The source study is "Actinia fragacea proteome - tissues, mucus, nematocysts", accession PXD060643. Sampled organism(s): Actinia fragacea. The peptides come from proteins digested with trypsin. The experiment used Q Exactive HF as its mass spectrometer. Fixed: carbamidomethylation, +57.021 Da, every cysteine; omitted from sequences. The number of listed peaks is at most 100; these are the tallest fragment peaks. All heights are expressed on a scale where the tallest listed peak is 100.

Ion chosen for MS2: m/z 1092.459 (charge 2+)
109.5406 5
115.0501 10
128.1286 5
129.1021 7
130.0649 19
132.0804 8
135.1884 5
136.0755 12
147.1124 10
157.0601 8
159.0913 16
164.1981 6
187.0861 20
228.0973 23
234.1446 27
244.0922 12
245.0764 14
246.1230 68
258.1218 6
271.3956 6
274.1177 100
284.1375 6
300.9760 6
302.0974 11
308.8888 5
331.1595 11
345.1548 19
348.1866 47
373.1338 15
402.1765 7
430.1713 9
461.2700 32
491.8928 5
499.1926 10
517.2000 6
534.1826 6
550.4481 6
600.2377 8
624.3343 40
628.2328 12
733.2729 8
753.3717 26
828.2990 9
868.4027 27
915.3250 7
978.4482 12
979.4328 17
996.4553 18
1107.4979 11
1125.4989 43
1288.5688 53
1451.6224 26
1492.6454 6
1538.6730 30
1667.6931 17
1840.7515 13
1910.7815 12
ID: SWAGDESYYEQDEYLNSK - 0.99
Mods: none
Formula: C96H130N22O37
Monoisotopic mass: 2182.8967 Da
Bonds covered: 16 of 17
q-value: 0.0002
Protein: Uncharacterized protein LOC116303434 isoform X1 (LOC116303434, A0A6P8IP60)
Neutral mass: 2182.903 Da
Order not fixed by the main ion series: S1-W2
Identified fragments:
ion	m/z
y1-H2O	129.1021
imm Y	136.0755
y1	147.1124
imm W	159.0913
y2	234.1446
int(QD)	244.0922
int(DE)	245.0764
a2	246.1230
int(WA)	258.1218
b2	274.1177
int(GDE)	302.0974
y3-NH3	331.1595
b3	345.1548
y3	348.1866
int(EQD)	373.1338
b4	402.1765
int(WAGD)	430.1713
y4	461.2700
b5-H2O	499.1926
b5	517.2000
y5	624.3343
b6-H2O	628.2328
b7	733.2729
y6	753.3717
y7	868.4027
y8-H2O	978.4482
y8-NH3	979.4328
y8	996.4553
y9-H2O	1107.4979
y9	1125.4989
y10	1288.5688
y11	1451.6224
y12	1538.6730
y13	1667.6931
y16	1910.7815